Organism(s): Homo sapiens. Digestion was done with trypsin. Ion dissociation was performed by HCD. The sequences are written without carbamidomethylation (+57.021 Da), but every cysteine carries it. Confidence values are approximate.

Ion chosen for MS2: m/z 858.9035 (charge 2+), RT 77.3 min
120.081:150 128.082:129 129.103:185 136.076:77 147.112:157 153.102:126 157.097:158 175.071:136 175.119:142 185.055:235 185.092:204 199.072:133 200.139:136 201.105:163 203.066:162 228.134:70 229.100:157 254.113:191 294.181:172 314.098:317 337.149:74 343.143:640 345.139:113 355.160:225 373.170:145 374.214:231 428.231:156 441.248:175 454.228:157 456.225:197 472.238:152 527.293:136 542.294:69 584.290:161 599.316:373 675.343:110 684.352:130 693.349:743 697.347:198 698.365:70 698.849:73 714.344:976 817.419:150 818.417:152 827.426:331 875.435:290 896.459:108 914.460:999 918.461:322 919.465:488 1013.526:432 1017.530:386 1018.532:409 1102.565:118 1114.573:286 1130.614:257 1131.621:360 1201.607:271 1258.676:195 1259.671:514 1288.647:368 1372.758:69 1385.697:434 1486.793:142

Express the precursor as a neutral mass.
1715.792 Da, obtained as 2 × (m/z − 1.00728).

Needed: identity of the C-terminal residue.
It is lysine (K).

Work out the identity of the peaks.
F immonium (120.081), y1-18 (129.103), y1 (147.112), PS-28 internal (157.097), a2 (175.071), b2-18 (185.055), PS internal (185.092), b2 (203.066), y2 (294.181), b3-18 (314.098), PSST internal (373.170), y3 (441.248), PSSTV internal (472.238), y4 (542.294), y5 (599.316), y13-18^2+ (684.352), y13^2+ (693.349), y6 (714.344), y7 (827.426), y8-18 (896.459), y8 (914.460), y9 (1013.526), y10 (1114.573), y11 (1201.607), y12 (1288.647), y13 (1385.697)

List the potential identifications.
DSEPSSTVSLN[+0.9840]GTFFK (firm)

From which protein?
Transcription termination factor 2 (TTF2, Q9UNY4), residues 965 to 980.

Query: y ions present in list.
y1, y2, y3, y4, y5, y6, y7, y8, y9, y10, y11, y12 and y13.